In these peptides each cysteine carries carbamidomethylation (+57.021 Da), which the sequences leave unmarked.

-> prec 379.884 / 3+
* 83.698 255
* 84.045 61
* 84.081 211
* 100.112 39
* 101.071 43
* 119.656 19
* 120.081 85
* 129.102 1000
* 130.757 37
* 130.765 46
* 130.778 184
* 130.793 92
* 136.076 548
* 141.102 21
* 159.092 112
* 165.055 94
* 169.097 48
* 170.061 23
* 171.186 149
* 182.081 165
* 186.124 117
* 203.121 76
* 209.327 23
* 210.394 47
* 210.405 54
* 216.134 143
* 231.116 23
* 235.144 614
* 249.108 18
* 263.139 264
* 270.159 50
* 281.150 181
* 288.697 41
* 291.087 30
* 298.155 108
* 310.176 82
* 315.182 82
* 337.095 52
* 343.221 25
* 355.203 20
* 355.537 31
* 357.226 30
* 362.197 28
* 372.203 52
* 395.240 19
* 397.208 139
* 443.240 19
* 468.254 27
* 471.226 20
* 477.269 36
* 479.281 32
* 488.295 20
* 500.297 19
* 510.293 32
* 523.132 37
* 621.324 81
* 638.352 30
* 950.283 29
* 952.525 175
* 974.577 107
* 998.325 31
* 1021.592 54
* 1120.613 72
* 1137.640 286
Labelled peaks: y1 at 182.081, y2 at 310.176, y3 at 397.208, y4 at 510.293, y5 at 638.352, y7 at 952.525, b2 at 186.124, b3 at 372.203, b4 at 500.297, y5-NH3 at 621.324, y7-NH3 2+ at 468.254, b2-NH3 at 169.097, precursor at 1137.640, int. WKQ at 443.240, imm. Q-NH3 at 84.045, imm. K-NH3 at 84.081, imm. Q at 101.071, imm. Y at 136.076, imm. W at 159.092
Top hit: GKWKQISKY
Confidence in the match: 99%
Alternatives: none
PTMs: none
Formula: C54H84N14O13
Matched intensity: 34%
Backbone bonds with an ion: 7 of 8
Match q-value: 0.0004
Protein's organism: Homo sapiens
Observed mass: 1136.630 Da
Order not fixed by the main ion series: G1-K2

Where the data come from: Sample organism: Homo sapiens. The study profiles MHC class I-presented peptides of human induced pluripotent stem cells to find pluripotency-associated peptides that could serve as shared tumor-specific antigens. Three iPSC lines were analysed either untreated or after interferon gamma treatment to raise MHC-I levels, each in two technical injections. The samples were not digested with a protease. The measurements were made on Q Exactive HF.